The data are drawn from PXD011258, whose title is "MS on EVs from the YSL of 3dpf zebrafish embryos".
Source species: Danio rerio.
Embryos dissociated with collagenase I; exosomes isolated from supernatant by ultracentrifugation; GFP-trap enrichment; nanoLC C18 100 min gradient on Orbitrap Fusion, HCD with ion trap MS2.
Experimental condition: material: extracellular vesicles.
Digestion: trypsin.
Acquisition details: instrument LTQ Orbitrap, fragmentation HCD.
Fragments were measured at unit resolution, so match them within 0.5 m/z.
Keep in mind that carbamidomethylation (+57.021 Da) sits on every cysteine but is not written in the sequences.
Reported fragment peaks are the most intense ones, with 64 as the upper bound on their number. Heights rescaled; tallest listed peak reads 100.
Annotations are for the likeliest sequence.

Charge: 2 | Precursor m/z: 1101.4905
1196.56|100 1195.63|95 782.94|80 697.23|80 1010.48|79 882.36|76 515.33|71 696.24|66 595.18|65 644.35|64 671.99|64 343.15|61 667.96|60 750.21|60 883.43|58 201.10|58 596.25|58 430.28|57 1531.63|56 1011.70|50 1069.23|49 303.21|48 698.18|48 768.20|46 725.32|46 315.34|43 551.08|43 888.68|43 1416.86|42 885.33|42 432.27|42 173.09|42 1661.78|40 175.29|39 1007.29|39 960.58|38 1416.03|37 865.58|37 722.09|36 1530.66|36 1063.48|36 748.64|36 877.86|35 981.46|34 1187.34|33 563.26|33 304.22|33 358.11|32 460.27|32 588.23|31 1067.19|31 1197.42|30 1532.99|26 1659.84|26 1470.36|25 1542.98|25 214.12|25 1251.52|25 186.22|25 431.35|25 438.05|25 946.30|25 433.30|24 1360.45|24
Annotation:
y1 +R	175.29
y2 +Q	303.21
y3 +E	432.27
y4 +Y	595.18
y5 +T	696.24
y6 +W	882.36
y7 +Q	1010.48
y9 +GQ	1195.63
y12 +DGY	1530.66
y13 +E	1659.84
b2 +TV	201.10
b3 +N	315.34
b4 +D	430.28
b9	1007.29
a2	173.09
Interpretation: TVNDLEDGYGQQWTYEQR
Confidence in the match: 0.99
Other candidates: -
Mass error: +0.1 ppm | Intensity explained: 28% | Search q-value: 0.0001 | Stretches of unproven order: T1-V2, D7-Y9, G10-Q11